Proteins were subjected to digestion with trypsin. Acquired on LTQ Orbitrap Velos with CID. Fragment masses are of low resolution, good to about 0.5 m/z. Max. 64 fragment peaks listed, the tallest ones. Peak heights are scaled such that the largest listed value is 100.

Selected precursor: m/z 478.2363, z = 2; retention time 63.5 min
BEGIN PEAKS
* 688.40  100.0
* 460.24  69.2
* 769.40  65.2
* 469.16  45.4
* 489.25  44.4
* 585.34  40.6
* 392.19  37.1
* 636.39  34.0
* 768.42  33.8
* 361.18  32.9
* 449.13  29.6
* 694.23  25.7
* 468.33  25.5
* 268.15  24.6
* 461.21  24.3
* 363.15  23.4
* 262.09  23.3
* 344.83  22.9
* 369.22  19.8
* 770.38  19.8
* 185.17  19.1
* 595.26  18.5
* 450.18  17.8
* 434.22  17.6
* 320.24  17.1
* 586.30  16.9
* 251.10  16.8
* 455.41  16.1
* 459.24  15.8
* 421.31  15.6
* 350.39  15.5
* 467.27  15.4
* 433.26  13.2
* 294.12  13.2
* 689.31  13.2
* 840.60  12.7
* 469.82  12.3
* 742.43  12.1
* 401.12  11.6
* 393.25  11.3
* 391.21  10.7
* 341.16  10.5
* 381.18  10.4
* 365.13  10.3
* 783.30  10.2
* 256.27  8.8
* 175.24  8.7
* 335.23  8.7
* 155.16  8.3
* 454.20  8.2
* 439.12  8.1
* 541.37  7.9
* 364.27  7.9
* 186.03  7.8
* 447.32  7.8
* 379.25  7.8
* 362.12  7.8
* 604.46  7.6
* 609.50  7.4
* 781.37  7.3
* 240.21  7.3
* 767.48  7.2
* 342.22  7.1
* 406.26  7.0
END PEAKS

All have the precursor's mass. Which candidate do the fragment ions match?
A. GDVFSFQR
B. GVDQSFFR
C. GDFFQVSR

Answer C: GDFFQVSR.

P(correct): 0.99
Fragment annotation:
175.24,y1
262.09,y2
320.24,b3
361.18,y3
362.12,y3 isotope
392.19,y6^2
449.13,b4-H2O
467.27,b4
469.16,p-H2O^2
489.25,y4
595.26,b5
636.39,y5
694.23,b6
781.37,b7
783.30,y6